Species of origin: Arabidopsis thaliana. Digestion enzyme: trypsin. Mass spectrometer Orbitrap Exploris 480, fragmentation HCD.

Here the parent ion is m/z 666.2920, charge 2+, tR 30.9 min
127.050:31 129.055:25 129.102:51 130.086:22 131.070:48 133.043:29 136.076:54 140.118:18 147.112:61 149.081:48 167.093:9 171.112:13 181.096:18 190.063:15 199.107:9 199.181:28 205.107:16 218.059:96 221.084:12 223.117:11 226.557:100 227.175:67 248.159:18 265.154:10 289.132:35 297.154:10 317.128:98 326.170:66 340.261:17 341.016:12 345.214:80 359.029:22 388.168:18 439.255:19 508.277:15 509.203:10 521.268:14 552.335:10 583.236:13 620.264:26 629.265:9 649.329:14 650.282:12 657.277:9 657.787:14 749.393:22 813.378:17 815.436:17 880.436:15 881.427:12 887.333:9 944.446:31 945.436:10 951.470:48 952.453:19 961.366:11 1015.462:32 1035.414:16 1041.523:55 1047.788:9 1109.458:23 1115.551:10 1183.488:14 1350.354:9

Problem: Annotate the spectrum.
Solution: 147.11: y1 +K, 248.16: y2 +T, 345.21: y3 +P, 508.28: y4 +Y, 813.38: y7 +M[Oxidation]AS, 1015.46: y9 +AM, 218.06: b2 +C[Carbamidomethyl]G, 317.13: b3 +V, 388.17: b4 +A, 129.10: y1-H2O, 130.09: y1-NH3, 649.33: y6-NH3, 133.04: a1, 190.06: a2, 289.13: a3, 657.28: precursor-H2O 2+, 657.79: precursor-NH3 2+, 136.08: immonium Y

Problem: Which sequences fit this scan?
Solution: C[Carbamidomethyl]GVAMM[Oxidation]ASYPTK [strong]

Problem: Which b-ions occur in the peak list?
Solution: b2, b3 and b4.

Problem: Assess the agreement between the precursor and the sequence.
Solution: Calculated m/z: 666.2933; error: -1.9 ppm.

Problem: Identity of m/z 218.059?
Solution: The ion observed at m/z 218.059 is b2. It represents the first 2 residues (CG), charge 1+.

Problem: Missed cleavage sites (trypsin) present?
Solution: Missed cleavages: none.